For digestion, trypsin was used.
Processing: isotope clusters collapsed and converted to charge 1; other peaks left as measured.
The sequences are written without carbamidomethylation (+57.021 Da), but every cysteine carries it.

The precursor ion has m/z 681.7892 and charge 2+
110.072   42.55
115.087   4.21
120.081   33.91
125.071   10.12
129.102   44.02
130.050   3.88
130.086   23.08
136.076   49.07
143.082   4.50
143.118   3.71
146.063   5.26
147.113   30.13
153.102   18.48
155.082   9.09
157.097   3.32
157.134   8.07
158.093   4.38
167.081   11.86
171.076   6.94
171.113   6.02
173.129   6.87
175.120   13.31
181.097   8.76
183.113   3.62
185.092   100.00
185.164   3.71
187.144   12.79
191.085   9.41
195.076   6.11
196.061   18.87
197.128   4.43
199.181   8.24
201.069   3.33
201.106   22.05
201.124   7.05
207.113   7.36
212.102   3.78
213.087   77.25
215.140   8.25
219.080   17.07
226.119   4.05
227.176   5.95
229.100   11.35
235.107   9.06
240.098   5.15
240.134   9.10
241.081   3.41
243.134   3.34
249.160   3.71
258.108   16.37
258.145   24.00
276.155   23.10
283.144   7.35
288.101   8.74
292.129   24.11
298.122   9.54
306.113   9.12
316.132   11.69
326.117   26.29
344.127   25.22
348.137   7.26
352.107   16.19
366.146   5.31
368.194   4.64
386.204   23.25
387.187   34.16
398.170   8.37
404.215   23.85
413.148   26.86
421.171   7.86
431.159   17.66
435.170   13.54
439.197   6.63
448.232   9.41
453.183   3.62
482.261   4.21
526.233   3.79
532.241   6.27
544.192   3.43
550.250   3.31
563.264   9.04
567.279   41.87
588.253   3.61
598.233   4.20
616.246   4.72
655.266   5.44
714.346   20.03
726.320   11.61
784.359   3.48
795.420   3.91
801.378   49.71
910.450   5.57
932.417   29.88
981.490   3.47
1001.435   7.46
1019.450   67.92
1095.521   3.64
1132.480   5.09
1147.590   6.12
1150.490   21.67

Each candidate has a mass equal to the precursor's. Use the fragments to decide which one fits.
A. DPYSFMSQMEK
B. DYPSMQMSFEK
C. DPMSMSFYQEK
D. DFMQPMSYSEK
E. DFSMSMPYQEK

Answer: C, DPMSMSFYQEK.

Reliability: confident
Peak labels: 185.092 -> a2+, 213.087 -> b2+, 1019.450 -> y8+, 801.378 -> y6+, 136.076 -> immonium Y, 129.102 -> y1-H2O+, 567.279 -> y4+, 387.187 -> y3-NH3+, 120.081 -> immonium F, 147.113 -> y1+, 932.417 -> y7+, 413.148 -> b4-H2O+, 326.117 -> b3-H2O+, 344.127 -> b3+, 292.129 -> internal YQ, 258.145 -> y2-H2O+, 404.215 -> y3+, 386.204 -> y3-H2O+, 276.155 -> y2+, 130.086 -> y1-NH3+, 201.106 -> internal PM-CO, 1150.490 -> y9+, 714.346 -> y5+, 431.159 -> b4+, 219.080 -> internal MS, 258.108 -> internal QE, 316.132 -> a3+, 229.100 -> internal PM, 191.085 -> internal MS-CO, 306.113 -> internal SMS, 235.107 -> internal SF, 288.101 -> internal SMS-H2O, 398.170 -> internal SFY, 421.171 -> internal YQE, 1001.435 -> y8-H2O+, 207.113 -> internal SF-CO, 348.137 -> internal MSF-H2O, 439.197 -> internal FYQ, 195.076 -> b2-H2O+, 366.146 -> internal MSF, 240.098 -> internal QE-H2O, 1132.480 -> y9-H2O+, 526.233 -> internal SFYQ, 453.183 -> internal SMSF, 544.192 -> b5-H2O+, 201.069 -> internal MS-H2O, 550.250 -> y4-NH3+